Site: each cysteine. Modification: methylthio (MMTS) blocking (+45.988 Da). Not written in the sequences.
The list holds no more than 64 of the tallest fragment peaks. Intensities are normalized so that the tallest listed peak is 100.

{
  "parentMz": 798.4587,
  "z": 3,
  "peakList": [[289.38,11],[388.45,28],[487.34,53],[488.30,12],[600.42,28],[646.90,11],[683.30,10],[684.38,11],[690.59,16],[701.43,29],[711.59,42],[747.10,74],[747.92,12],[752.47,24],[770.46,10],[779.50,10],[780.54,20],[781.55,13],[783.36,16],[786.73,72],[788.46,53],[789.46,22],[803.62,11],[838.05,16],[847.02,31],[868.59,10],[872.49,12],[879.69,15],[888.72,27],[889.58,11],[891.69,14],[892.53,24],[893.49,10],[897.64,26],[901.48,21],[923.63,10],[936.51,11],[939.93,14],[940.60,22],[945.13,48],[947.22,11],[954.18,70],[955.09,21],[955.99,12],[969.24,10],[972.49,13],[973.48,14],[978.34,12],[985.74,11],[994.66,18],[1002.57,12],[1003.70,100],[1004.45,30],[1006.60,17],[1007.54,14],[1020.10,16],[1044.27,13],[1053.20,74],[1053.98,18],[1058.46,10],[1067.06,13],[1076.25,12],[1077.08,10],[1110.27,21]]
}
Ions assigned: 487.34 y4 | 600.42 y5 | 701.43 y6 | 788.46 y7 | 901.48 y8 | 972.49 y9 | 892.53 b8 | 646.90 b12++ | 711.59 b13++ | 747.10 b14++ | 803.62 b15++ | 847.02 b16++ | 897.64 b17++ | 954.18 b18++ | 1003.70 b19++ | 1053.20 b20++ | 684.38 y6-NH3 | 770.46 y7-H2O | 945.13 b18-H2O++ | 994.66 b19-H2O++ | 1044.27 b20-H2O++ | 1110.27 b21++ or y21-H2O++ | 488.30 y4 M+1 | 789.46 y7 M+1 | 893.49 b8 M+1
Candidates:
1. RPLVIIAEDIDGEALSTLVVNR (prob. 90%)
Modified residues: none; Elemental formula: C105H181N29O34; Monoisotopic mass: 2392.3326 Da; Precursor mass error: +9.1 ppm; Share of listed intensity explained: 56%; Bond coverage: 10 of 21; Species: Bemisia tabaci; Residues whose order the peaks leave open: R1-E8, D9-G12, N21-R22

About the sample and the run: Origin (species): Bemisia tabaci. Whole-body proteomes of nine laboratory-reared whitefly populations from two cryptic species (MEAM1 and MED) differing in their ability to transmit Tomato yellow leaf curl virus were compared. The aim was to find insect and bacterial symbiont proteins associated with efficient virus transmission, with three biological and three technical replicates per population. Conditions of this sample: material: whole adult insects; medium: cotton seedlings. Digested with trypsin. MS instrument: LTQ Orbitrap Velos. MS2 resolution: low (0.5 m/z tolerance).